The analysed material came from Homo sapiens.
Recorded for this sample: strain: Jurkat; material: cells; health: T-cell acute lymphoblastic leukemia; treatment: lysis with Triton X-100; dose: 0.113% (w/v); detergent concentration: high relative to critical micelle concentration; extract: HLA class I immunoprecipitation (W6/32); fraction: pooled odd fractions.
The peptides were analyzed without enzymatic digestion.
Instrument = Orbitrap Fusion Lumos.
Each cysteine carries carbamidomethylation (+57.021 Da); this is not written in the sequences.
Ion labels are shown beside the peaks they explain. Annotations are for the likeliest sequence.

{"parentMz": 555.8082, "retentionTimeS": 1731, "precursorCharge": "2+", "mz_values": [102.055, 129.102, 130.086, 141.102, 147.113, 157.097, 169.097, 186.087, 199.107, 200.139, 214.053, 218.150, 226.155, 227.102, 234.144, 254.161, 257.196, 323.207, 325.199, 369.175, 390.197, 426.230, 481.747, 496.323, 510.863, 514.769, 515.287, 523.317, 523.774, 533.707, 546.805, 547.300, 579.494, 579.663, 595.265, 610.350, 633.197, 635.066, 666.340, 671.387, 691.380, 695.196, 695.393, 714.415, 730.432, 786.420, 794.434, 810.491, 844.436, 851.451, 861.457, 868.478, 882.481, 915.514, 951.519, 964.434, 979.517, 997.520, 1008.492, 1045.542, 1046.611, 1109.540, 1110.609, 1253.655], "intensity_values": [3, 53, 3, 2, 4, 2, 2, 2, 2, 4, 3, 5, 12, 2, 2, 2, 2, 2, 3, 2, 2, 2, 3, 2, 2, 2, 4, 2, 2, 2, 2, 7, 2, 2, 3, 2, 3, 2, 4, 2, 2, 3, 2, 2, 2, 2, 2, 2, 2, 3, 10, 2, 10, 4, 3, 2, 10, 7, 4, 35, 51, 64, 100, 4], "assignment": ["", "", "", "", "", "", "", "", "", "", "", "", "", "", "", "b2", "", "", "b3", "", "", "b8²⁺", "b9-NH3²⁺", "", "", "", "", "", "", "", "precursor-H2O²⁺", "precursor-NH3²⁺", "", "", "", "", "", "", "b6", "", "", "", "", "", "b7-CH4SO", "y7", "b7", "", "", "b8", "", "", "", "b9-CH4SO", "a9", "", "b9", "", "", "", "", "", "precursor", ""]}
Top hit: RPAPPM(+15.99)KGQL (strong)
Modifications: oxidation on M6
Calculated monoisotopic mass: 1109.6015 Da
Precursor error: +0.3 ppm
Matched intensity: 31%
Bond coverage: 6 of 9
Species: Homo sapiens
Measured neutral mass: 1109.602 Da